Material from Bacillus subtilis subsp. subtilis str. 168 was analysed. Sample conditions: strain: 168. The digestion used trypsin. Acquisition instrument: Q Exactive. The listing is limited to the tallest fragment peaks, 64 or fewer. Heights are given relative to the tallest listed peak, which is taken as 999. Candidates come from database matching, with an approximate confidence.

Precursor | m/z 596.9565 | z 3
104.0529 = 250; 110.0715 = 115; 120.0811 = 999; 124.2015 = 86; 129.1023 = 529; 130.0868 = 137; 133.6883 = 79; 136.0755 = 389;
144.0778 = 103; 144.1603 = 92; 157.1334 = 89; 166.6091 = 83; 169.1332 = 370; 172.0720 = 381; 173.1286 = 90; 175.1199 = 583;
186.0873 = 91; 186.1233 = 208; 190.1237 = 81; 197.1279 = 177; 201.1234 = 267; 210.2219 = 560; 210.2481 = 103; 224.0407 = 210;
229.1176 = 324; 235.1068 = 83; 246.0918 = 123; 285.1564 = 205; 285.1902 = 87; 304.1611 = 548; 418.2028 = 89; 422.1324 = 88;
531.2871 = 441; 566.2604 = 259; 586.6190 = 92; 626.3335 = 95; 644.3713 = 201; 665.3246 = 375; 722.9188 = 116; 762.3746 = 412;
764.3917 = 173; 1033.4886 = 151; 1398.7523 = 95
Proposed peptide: FDIHLSENAPVFDER, 90%
Precursor mass error: -0.1 ppm | Explained intensity: 35% | Backbone bonds with an ion: 6 of 14 | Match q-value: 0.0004 | Protein match: SPbeta prophage-derived uncharacterized protein YopJ (yopJ, O31928) | Taxon: Bacillus subtilis | Measured neutral mass: 1787.848 Da | Residues the ladder does not order: F1-L5, S6-A9, F12-D13
Assignments:
175.1199: y_1
304.1611: y_2
566.2604: y_4
665.3246: y_5
762.3746: y_6
626.3335: b_5
235.1068: a_2
110.0715: immonium H
120.0811: immonium F